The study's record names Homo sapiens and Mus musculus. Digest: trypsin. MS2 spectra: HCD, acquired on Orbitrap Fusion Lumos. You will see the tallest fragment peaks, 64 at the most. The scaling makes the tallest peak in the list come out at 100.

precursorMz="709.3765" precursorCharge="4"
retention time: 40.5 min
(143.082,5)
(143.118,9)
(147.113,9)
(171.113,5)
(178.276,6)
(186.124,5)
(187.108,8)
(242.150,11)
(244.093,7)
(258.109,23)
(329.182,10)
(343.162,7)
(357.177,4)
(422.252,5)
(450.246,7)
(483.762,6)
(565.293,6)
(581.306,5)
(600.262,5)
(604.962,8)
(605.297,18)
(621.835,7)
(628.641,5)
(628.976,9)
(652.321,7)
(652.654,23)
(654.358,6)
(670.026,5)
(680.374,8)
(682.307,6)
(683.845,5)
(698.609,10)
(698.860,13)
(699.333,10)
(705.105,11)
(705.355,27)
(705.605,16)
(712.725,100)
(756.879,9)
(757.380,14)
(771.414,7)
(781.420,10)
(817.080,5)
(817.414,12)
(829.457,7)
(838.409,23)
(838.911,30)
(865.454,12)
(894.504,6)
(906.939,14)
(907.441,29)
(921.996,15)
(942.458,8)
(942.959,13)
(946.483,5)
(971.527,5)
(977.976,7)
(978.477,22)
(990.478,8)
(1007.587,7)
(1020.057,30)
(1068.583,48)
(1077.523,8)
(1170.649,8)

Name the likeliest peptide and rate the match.
AADVENVPPVISTPHHYLISIYRDK
Probability correct: 99%

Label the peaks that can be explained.
147.113 -> y1, 581.306 -> y4, 781.420 -> y6, 894.504 -> y7, 1007.587 -> y8, 1170.649 -> y9, 654.358 -> y10 2+, 771.414 -> y12 2+, 865.454 -> y14 2+, 921.996 -> y15 2+, 971.527 -> y16 2+, 1020.057 -> y17 2+, 680.374 -> y17 3+, 1068.583 -> y18 2+, 712.725 -> y18 3+, 143.082 -> b2, 258.109 -> b3, 357.177 -> b4, 600.262 -> b6, 699.333 -> b7, 682.307 -> b7-NH3, 329.182 -> a4, 244.093 -> internal EN, 343.162 -> internal VEN

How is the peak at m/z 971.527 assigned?
m/z 971.527 = y16 2+; the last 16 residues (VISTPHHYLISIYRDK), charge 2+.

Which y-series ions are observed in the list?
y1, y4, y6, y7, y8, y9, y10, y12, y14, y15, y16, y17 and y18.